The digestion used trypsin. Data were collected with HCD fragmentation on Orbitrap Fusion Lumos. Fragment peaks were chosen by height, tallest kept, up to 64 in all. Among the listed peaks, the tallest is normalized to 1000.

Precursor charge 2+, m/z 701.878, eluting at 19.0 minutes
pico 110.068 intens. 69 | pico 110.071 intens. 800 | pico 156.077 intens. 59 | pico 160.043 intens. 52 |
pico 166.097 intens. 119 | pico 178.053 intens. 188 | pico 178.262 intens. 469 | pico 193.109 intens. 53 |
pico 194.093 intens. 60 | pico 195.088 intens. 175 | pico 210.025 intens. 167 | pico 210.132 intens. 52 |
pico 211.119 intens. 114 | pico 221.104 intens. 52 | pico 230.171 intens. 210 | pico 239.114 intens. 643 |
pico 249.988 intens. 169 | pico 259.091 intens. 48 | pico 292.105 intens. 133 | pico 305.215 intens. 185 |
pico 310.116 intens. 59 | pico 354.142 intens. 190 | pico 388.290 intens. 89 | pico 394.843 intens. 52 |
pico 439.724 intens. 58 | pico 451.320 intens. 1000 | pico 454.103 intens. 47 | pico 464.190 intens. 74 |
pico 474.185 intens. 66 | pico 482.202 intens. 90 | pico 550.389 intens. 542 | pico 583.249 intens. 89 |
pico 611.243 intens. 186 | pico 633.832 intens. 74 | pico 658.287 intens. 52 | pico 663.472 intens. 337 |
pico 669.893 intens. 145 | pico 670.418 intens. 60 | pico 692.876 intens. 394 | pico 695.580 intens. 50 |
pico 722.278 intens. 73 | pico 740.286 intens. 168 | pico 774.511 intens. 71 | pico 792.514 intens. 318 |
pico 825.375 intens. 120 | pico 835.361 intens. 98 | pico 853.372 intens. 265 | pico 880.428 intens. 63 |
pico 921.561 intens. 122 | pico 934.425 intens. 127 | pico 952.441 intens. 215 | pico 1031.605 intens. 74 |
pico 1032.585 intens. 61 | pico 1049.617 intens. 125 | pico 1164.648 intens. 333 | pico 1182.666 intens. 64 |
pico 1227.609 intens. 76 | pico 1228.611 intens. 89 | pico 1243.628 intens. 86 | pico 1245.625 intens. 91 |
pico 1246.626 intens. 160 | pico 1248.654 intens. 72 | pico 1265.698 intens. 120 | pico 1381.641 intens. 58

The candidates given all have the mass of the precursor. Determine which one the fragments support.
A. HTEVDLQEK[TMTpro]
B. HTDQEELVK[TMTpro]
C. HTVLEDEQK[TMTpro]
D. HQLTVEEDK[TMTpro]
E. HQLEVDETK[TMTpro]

HTDQEELVK[TMTpro] (B).

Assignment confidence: 0.99
Ions assigned:
mz,ion
451.320,y1
550.389,y2
663.472,y3
792.514,y4
921.561,y5
1049.617,y6
1164.648,y7
1265.698,y8
239.114,b2
354.142,b3
482.202,b4
611.243,b5
740.286,b6
853.372,b7
952.441,b8
774.511,y4-H2O
1031.605,y6-H2O
1032.585,y6-NH3
1248.654,y8-NH3
221.104,b2-H2O
464.190,b4-H2O
722.278,b6-H2O
835.361,b7-H2O
934.425,b8-H2O
211.119,a2
583.249,a5
825.375,a7
692.876,prec-H2O^2+
259.091,int(EE)
474.185,int(TDQE)
110.071,immonium H
305.215,cleaved tag